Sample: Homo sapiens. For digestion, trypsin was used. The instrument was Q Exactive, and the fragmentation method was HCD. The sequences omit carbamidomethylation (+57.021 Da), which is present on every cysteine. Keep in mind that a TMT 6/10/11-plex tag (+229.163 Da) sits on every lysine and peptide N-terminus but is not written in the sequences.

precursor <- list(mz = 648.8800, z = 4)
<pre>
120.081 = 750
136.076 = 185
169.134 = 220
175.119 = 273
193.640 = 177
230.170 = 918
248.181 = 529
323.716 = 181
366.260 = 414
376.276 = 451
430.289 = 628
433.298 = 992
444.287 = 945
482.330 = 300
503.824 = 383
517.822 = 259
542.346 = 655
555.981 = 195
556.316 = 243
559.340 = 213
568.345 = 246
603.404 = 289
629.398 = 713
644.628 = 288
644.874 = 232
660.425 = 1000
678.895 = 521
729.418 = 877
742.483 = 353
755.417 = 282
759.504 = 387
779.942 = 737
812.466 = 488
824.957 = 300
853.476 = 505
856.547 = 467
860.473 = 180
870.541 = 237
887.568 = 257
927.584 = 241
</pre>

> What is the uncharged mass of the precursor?
Mass (neutral) 2591.491 Da, computed as (m/z − 1.00728) × 4.

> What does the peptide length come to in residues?
A total of 20 residues.

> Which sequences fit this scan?
RLFLQFTTGTDRAPVGGLGK (0.99)

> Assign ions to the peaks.
376.276	y1
433.298	y2
603.404	y4
660.425	y5
856.547	y7
927.584	y8
542.346	y9++
678.895	y12++
729.418	y13++
779.942	y14++
853.476	y15++
193.640	b1++
323.716	b3++
759.504	b4
887.568	b5
444.287	b5++
517.822	b6++
568.345	b7++
755.417	b11++
555.981	b12+++
482.330	b2-NH3
629.398	b3-NH3
742.483	b4-NH3
870.541	b5-NH3
559.340	b7-H2O++
824.957	b12-NH3++
860.473	b13-NH3++
644.628	parent-NH3++++
120.081	imm F
230.170	cleaved tag
556.316	b12+++ M+1
644.874	parent-NH3++++ M+1

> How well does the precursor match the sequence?
Theoretical m/z = 648.8811, thus error = -1.7 ppm.